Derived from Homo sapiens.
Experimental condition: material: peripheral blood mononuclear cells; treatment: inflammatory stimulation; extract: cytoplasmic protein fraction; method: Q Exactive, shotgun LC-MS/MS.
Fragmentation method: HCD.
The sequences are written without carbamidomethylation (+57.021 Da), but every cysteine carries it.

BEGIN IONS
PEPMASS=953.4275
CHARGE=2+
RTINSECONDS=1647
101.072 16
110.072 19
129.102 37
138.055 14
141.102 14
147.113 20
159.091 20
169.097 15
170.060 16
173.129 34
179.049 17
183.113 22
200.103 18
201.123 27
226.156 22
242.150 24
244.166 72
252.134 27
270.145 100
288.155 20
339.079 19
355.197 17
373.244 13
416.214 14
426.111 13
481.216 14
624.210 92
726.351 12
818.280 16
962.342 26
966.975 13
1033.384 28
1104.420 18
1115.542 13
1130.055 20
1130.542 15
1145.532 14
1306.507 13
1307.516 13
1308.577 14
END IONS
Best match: ISSIQATTAAGSGHPTSCC
Confidence in the match: confident
Mods: only the fixed ones
Formula: C75H124N24O30S2
Share of listed intensity explained: 56%
Protein: Transketolase (TKT, P29401)
Residues: 24-42
Taxon: Homo sapiens
Precursor neutral mass: 1904.840 Da
Residues the ladder does not order: I1-S2, I4-A6, G11-H14, P15-T16
Peak annotations:
m/z 179.049: y1
m/z 339.079: y2
m/z 426.111: y3
m/z 624.210: y5
m/z 962.342: y9
m/z 1033.384: y10
m/z 1104.420: y11
m/z 1306.507: y13
m/z 201.123: b2
m/z 288.155: b3
m/z 183.113: b2-H2O
m/z 270.145: b3-H2O
m/z 173.129: a2
m/z 200.103: internal QA
m/z 242.150: internal IQ
m/z 416.214: internal SSIQ
m/z 101.072: imm. Q
m/z 110.072: imm. H
m/z 1307.516: y13 M+1